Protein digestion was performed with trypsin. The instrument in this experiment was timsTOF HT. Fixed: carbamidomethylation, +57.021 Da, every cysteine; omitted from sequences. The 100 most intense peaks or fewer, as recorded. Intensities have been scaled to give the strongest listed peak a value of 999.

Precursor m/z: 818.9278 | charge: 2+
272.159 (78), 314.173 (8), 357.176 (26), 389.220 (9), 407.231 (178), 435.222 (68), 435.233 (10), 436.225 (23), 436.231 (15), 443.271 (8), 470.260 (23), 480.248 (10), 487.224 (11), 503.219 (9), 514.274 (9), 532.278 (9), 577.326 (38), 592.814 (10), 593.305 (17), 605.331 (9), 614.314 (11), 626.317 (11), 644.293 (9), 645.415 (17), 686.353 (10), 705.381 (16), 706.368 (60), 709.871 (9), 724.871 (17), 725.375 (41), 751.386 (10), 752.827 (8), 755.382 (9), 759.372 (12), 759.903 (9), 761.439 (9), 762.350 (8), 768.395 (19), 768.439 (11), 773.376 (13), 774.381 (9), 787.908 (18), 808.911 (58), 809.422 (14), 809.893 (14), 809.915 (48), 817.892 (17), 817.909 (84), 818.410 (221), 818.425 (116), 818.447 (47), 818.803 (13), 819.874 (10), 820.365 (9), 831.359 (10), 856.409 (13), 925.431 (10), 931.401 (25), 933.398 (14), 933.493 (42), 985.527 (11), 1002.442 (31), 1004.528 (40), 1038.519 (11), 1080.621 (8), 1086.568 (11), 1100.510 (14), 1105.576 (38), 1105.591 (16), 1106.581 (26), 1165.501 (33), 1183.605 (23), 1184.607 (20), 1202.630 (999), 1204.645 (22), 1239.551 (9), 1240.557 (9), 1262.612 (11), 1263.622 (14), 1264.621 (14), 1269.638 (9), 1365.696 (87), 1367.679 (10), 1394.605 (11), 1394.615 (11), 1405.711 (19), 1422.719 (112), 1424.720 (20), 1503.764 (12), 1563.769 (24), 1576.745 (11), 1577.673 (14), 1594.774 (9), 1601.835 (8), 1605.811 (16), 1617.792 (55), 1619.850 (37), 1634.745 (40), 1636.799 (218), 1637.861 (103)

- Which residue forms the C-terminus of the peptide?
  K = lysine.

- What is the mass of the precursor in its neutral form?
  M = (m/z − 1.00728) × 2 = 1635.841 Da.

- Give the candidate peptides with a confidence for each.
  TIGYPTANIETESIK, 99%

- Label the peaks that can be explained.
  272.159 -> b_3; 407.231 -> a_4; 435.222 -> b_4; 436.225 -> b_4 iso1; 514.274 -> b_5-H2O; 532.278 -> b_5; 577.326 -> y_5; 592.814 -> y_11-H2O++; 593.305 -> y_11-NH3++; 626.317 -> int. PTANIE; 686.353 -> b_7-H2O; 706.368 -> y_6; 759.903 -> y_14-NH3++; 768.395 -> y_14++; 933.493 -> y_8; 1004.528 -> y_9; 1105.576 -> y_10; 1106.581 -> y_10 iso1; 1202.630 -> y_11; 1365.696 -> y_12; 1405.711 -> y_13-NH3; 1422.719 -> y_13
Probably co-isolated: IQDLYATYM[Oxidation]NMQK [z=2] - 357.176 -> b_3; 470.260 -> b_4; 931.401 -> y_7; 1002.442 -> y_8; 1165.501 -> y_9